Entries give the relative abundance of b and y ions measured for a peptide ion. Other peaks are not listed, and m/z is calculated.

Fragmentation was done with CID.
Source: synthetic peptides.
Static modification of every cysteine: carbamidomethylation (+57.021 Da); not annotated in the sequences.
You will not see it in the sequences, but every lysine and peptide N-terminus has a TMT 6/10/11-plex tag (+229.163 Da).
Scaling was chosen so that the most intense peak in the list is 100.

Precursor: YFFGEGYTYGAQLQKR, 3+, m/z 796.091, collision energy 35
266.692;1 [y2++],
330.721;3 [y3++],
387.263;6 [y4++],
393.234;25 [b1],
451.293;5 [y5++],
486.811;7 [y6++],
515.322;19 [y7++],
532.377;7 [y2],
540.302;28 [b2],
596.854;9 [y8++],
647.377;20 [y9++],
660.435;17 [y3],
687.370;32 [b3],
728.909;14 [y10++],
744.392;27 [b4],
757.420;93 [y11++],
773.519;16 [y4],
821.941;15 [y12++],
850.452;55 [y13++],
873.434;43 [b5],
901.578;20 [y5],
923.986;72 [y14++],
930.456;27 [b6],
972.615;10 [y6],
997.520;100 [y15++],
1029.637;23 [y7],
1093.519;28 [b7],
1106.578;63 [b15++],
1192.700;11 [y8],
1194.567;13 [b8],
1293.748;7 [y9],
1357.630;7 [b9],
1414.652;2 [b10],
1485.689;3 [b11],
1513.832;2 [y11],
1613.747;2 [b12],
1726.831;1 [b13]

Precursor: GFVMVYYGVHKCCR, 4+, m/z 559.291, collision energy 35
175.119;1 [y1],
248.094;3 [y3++],
330.504;5 [y5+++],
426.723;6 [y4++],
434.260;7 [b2],
436.888;28 [y8+++],
491.243;39 [y9+++],
495.180;29 [y3],
524.266;18 [y10+++],
533.328;25 [b3],
544.786;17 [y6++],
567.946;1 [y11+++],
573.297;82 [y7++],
580.662;5 [b11+++],
600.969;1 [y12+++],
634.005;1 [b12+++],
649.991;1 [y13+++],
654.829;100 [y8++],
664.369;44 [b4],
687.349;3 [b13+++],
691.860;3 [b10++],
736.360;94 [y9++],
763.437;39 [b5],
785.895;28 [y10++],
851.415;4 [y11++],
852.438;2 [y4],
926.501;16 [b6],
1146.586;1 [b8]

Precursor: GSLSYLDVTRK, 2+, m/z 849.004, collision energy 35
287.192;3 [b1],
374.224;6 [b2],
376.276;20 [y1],
487.308;8 [b3],
532.377;3 [y2],
562.337;2 [y7++],
574.340;13 [b4],
605.853;2 [y8++],
633.424;6 [y3],
661.369;10 [b10++],
662.395;6 [y9++],
705.911;2 [y10++],
732.493;96 [y4],
737.403;16 [b5],
850.487;2 [b6],
960.604;9 [y6],
965.514;100 [b7],
1064.583;7 [b8],
1123.667;10 [y7],
1165.630;3 [b9],
1210.699;14 [y8],
1321.731;12 [b10],
1323.783;5 [y9],
1410.815;4 [y10]

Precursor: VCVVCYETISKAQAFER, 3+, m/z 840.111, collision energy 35
304.162;4 [y2],
329.239;19 [b1],
451.230;5 [y3],
489.269;30 [b2],
522.267;17 [y4],
539.814;10 [y7++],
583.330;19 [y8++],
588.338;35 [b3],
639.872;19 [y9++],
650.326;16 [y5],
687.406;52 [b4],
690.396;70 [y10++],
721.363;35 [y6],
754.917;21 [y11++],
847.437;26 [b5],
899.486;32 [b11++],
916.464;41 [y13++],
935.004;32 [b12++],
965.998;48 [y14++],
999.034;49 [b13++],
1010.500;17 [b6],
1015.533;32 [y15++],
1034.552;40 [b14++],
1078.621;15 [y7],
1095.548;100 [y16++],
1108.086;11 [b15++],
1139.543;35 [b7],
1165.653;37 [y8],
1172.608;85 [b16++],
1240.590;12 [b8],
1278.737;9 [y9],
1353.674;7 [b9],
1379.784;11 [y10],
1440.706;4 [b10],
1508.827;5 [y11],
1671.890;2 [y12],
1831.921;1 [y13]

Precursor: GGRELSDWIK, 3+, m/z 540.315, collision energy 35
250.661;2 [b3++],
315.182;3 [b4++],
371.724;1 [b5++],
376.276;18 [y1],
415.240;2 [b6++],
472.754;100 [b7++],
489.360;11 [y2],
565.793;3 [b8++],
622.335;4 [b9++],
675.439;53 [y3],
790.466;3 [y4],
877.498;1 [y5],
944.500;3 [b7]

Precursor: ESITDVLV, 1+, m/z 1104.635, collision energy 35
359.213;3 [b1],
446.245;5 [b2],
559.329;8 [b3],
660.377;8 [b4],
775.404;100 [b5],
874.472;81 [b6],
987.556;81 [b7]

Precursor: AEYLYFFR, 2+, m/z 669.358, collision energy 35
301.207;15 [b1],
322.187;5 [y2],
430.250;39 [b2],
469.256;7 [y3],
593.313;28 [b3],
632.319;16 [y4],
706.397;65 [b4],
745.403;13 [y5],
869.461;100 [b5],
908.466;51 [y6],
1016.529;69 [b6],
1037.509;28 [y7],
1163.597;32 [b7]

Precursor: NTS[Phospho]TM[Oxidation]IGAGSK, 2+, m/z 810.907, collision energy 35
376.276;2 [y1],
520.329;2 [y3],
591.366;1 [y4],
648.388;4 [y5],
713.307;4 [b4],
761.472;100 [y6],
973.426;2 [b6],
1009.555;3 [y8]

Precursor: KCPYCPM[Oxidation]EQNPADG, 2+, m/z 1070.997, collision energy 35
359.156;4 [y4],
473.199;2 [y5],
587.428;11 [b1],
601.258;1 [y6],
706.350;3 [b7++],
747.459;10 [b2],
770.872;9 [b8++],
834.901;10 [b9++],
891.922;44 [b10++],
940.449;3 [b11++],
974.388;10 [y9],
975.967;19 [b12++],
1007.575;19 [b4],
1033.481;100 [b13++],
1134.419;3 [y10],
1167.605;24 [b5],
1394.535;3 [y12],
1411.694;3 [b7],
1540.736;5 [b8],
1554.566;2 [y13],
1668.795;5 [b9],
1782.838;6 [b10]